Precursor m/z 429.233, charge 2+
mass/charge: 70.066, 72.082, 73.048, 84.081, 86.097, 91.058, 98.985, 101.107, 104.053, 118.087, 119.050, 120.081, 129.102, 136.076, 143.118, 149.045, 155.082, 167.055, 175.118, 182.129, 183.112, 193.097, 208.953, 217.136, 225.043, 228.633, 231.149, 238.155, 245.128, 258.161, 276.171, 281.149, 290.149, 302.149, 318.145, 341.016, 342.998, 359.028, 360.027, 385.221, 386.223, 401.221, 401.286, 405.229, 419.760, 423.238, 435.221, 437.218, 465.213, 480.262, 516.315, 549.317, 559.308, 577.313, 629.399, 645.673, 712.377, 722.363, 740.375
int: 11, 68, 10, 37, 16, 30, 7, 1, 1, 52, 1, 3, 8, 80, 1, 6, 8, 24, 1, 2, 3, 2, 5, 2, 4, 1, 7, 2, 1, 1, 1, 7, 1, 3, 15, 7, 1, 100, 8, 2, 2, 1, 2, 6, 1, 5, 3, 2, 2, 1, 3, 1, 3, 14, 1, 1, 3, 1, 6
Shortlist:
1. KFFPGYV (confidence 0.90)
PTMs: none
Elemental formula: C45H60N8O9
Calculated monoisotopic mass: 856.4483 Da
Share of listed intensity explained: 55%
Protein match: Transcription termination/antitermination protein NusG (nusG, A0A0H3CCY8)
Position in protein: 67-73
Measured neutral mass: 856.451 Da
Peptide ends: one end was not made by the enzyme
Residues the ladder does not order: K1-F2, P4-G5
Fragment assignments: 118.087 is y1 | 281.149 is y2 | 435.221 is y4 | 276.171 is b2 | 423.238 is b3 | 577.313 is b5 | 740.375 is b6 | 258.161 is b2-H2O | 405.229 is b3-H2O | 722.363 is b6-H2O | 101.107 is a1 | 549.317 is a5 | 712.377 is a6 | 155.082 is internal PG | 245.128 is internal FP | 302.149 is internal FPG | 318.145 is internal PGY | 465.213 is internal FPGY | 70.066 is immonium P | 72.082 is immonium V | 84.081 is immonium K-NH3 | 120.081 is immonium F | 136.076 is immonium Y

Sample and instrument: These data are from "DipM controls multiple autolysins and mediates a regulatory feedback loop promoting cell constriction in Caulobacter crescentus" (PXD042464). The biological material was derived from Caulobacter vibrioides. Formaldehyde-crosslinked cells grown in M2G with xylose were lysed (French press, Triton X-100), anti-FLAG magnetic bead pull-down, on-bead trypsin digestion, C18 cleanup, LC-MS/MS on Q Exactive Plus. Recorded for this sample: strain: NA1000 derivative; material: cells; extract: anti-FLAG co-immunoprecipitation after formaldehyde crosslinking. Enzyme: trypsin. Fragment spectra were generated by HCD and measured on Q Exactive Plus.